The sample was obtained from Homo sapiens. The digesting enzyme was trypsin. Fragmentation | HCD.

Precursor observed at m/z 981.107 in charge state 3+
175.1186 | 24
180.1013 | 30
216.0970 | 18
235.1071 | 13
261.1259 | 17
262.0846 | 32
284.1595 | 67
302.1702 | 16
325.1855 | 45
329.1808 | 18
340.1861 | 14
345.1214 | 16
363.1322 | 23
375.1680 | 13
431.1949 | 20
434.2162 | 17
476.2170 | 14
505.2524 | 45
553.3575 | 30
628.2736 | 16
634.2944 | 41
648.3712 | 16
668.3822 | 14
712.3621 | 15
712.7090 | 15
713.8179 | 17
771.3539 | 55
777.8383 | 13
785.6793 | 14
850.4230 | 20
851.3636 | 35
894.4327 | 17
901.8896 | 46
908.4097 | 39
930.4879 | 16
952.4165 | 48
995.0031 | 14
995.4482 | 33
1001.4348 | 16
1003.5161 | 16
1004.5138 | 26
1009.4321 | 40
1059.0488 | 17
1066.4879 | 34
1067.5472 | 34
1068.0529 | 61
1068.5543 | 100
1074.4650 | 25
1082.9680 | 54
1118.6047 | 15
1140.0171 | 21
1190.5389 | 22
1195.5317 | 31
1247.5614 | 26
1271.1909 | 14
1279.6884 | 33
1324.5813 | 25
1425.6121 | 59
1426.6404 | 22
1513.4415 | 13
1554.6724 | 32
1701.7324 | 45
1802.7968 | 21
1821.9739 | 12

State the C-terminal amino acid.
It is arginine (R).

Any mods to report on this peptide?
Yes: oxidation on M4 and carbamidomethylation on C23.

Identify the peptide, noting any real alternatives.
STLM[Oxidation]NTLFNTTFETEEASHHEAC[Carbamidomethyl]VR - confident, 99%

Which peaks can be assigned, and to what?
284.1595 [b3-H2O], 1425.6121 [y12], 771.3539 [y6], 1082.9680 [y18++], 952.4165 [y16++], 901.8896 [y15++], 1701.7324 [y14], 505.2524 [y4], 634.2944 [y5], 1009.4321 [y17++], 908.4097 [y7], 851.3636 [y14++], 1066.4879 [y9], 995.4482 [y8], 262.0846 [M[Oxidation]N internal], 1554.6724 [y13], 1195.5317 [y10], 1324.5813 [y11], 1074.4650 [y18-NH3++], 175.1186 [y1], 363.1322 [M[Oxidation]NT internal], 1802.7968 [y15], 431.1949 [b4-H2O], 216.0970 [NT internal], 329.1808 [NTL internal], 434.2162 [y3], 261.1259 [LM[Oxidation] internal], 302.1702 [b3], 345.1214 [M[Oxidation]NT-H2O internal], 476.2170 [TLM[Oxidation]N internal], 777.8383 [y13++], 375.1680 [LM[Oxidation]N internal]

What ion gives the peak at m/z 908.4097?
Identity of m/z 908.4097: y7 - the last 7 residues (HHEACVR), charge 1+.

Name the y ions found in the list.
y1, y3, y4, y5, y6, y7, y8, y9, y10, y11, y12, y13, y14, y15, y16, y17 and y18.

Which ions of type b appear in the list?
b3.